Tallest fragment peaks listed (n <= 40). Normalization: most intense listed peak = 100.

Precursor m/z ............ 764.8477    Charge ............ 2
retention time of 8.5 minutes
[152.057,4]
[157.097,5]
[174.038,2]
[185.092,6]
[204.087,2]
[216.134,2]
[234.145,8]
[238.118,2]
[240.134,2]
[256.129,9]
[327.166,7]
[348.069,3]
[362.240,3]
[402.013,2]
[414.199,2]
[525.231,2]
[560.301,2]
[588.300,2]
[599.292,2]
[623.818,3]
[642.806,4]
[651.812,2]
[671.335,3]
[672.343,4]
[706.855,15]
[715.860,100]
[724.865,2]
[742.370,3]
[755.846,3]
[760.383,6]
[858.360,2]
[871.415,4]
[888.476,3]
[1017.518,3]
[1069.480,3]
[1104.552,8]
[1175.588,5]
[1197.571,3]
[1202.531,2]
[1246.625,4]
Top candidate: SPAASEKAES[+79.9663]EKSK - almost certain, 99%
Modified residues: phosphorylation on S10; Formula: C59H102N17O28P; Calculated monoisotopic mass: 1527.6818 Da; Precursor mass error: -0.6 ppm; Cleavages seen: 9 of 13; Protein match: Neurofilament protein (NF220, Q25388); Protein positions: 1139-1152; Neutral mass: 1527.681 Da; Residues the ladder does not order: S1-P2, E6-K7, S10-E11, S13-K14
Ion assignments: 234.145: y2 +SK; 362.240: y3 +K; 858.360: y7; 1202.531: y10 +SEK; 185.092: b2 +SP; 256.129: b3 +A; 327.166: b4 +A; 414.199: b5 +S; 671.335: b7 +EK; 742.370: b8 +A; 871.415: b9 +E; 216.134: y2-H2O; 560.301: y5-H3PO4; 760.383: y7-H3PO4; 888.476: y8-H3PO4; 1017.518: y9-H3PO4; 1104.552: y10-H3PO4; 1175.588: y11-H3PO4; 588.300: y11-H3PO4 2+; 1246.625: y12-H3PO4; 623.818: y12-H3PO4 2+; 672.343: y13-H3PO4 2+; 238.118: b3-H2O; 525.231: b6-H2O; 1069.480: b11-H3PO4; 1197.571: b12-H3PO4; 599.292: b12-H3PO4 2+; 642.806: b13-H3PO4 2+; 157.097: a2; 715.860: parent-H3PO4 2+; 755.846: parent-H2O 2+; 240.134: internal PAA

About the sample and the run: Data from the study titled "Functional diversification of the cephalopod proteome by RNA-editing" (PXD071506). The study's record names Homo sapiens and Doryteuthis pealeii. The enzyme used for digestion was trypsin. MS/MS on Orbitrap Exploris 480, fragmentation by HCD.